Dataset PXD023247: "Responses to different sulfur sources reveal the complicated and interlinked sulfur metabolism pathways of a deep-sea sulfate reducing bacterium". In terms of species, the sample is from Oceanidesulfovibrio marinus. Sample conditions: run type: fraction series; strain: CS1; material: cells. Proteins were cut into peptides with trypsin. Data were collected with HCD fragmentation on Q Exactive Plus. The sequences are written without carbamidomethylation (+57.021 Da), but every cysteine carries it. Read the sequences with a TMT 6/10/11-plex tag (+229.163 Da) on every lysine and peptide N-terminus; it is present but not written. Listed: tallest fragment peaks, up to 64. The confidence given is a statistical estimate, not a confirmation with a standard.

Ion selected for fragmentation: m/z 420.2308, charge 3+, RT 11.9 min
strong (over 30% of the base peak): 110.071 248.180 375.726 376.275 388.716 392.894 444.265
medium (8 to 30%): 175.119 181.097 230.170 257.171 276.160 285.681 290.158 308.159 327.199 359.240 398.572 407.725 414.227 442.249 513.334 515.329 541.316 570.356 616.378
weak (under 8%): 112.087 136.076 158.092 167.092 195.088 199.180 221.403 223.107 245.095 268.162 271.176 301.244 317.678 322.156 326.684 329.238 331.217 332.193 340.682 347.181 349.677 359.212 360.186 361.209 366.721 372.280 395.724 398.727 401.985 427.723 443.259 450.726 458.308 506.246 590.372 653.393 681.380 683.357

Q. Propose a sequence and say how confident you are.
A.
1. EM[Oxidation]HTGVAIR | 0.99

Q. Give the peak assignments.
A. imm(H) at 110.071; imm(R-NH3) at 112.087; y1-NH3 at 158.092; y1 at 175.119; whole tag at 230.170; y2-NH3 at 271.176; b3++ at 322.156; a1 at 331.217; b1 at 359.212; y3 at 359.240; precursor-H2O+++ at 414.227; b2-CH4SO at 442.249; b6++ at 450.726; y4 at 458.308; b2 at 506.246; y5 at 515.329; y6 at 616.378

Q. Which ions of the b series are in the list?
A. b1, b2, b3 and b6.